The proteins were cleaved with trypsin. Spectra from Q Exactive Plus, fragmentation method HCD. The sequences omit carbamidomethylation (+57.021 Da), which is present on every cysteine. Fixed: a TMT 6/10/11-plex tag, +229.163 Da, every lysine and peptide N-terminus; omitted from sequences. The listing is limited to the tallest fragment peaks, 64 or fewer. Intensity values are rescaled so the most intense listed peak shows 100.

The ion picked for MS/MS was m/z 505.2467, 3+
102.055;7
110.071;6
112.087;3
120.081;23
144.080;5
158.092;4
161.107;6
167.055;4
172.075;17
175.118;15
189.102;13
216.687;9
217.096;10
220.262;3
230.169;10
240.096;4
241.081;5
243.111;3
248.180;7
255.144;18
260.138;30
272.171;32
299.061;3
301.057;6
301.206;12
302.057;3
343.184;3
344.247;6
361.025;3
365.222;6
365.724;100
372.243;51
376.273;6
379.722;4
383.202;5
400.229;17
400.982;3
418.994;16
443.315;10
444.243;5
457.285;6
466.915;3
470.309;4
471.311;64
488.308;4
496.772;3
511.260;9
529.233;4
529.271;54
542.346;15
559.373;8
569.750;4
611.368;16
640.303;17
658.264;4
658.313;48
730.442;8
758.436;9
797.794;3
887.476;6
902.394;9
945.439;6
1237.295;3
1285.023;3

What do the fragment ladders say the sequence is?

Taking the precursor at m/z 505.2467 with its charge of 3+, we get a neutral mass of 1512.718 Da.

Stepping through the y ions from the C-terminus, beginning from water plus a proton (19.018):
y1 175.118: +156.100 = R
y2 272.171: +97.053 = P
y3 400.229: +128.058 = Q
y4 529.271: +129.042 = E
y5 658.313: +129.042 = E
Delta mass, final y ion to intact peptide (MH+): 855.41 = a gap that this step does not resolve

b series read N-terminus first; origin at a proton (1.007):
b1 301.206: +300.199 = A with the terminal +229.16
b2 372.243: +71.037 = A
b3 471.311: +99.068 = V
b4 542.346: +71.035 = A

Between the cleavages of b 542.346 and y 658.313, by the precursor mass: 314.07 = a gap that this step does not resolve

Reading, N- to C-terminus: AAVA[gap 314.07]EEQPR (unresolved stretches are given as masses).

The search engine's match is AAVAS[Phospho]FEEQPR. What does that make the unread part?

The gap of 314.07 is S[Phospho]F, calculated 314.067.
Peptide mass: 1512.718 Da (calculated).

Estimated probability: 0.99
Labelled peaks:
175.118	y1
272.171	y2
400.229	y3
529.271	y4
658.313	y5
301.206	b1
372.243	b2
471.311	b3
542.346	b4
158.092	y1-NH3
255.144	y2-NH3
383.202	y3-NH3
511.260	y4-H2O
640.303	y5-H2O
945.439	y8-H3PO4
611.368	b5-H3PO4
758.436	b6-H3PO4
887.476	b7-H3PO4
344.247	a2
443.315	a3
102.055	imm(E)
112.087	imm(R-NH3)
120.081	imm(F)
230.169	intact tag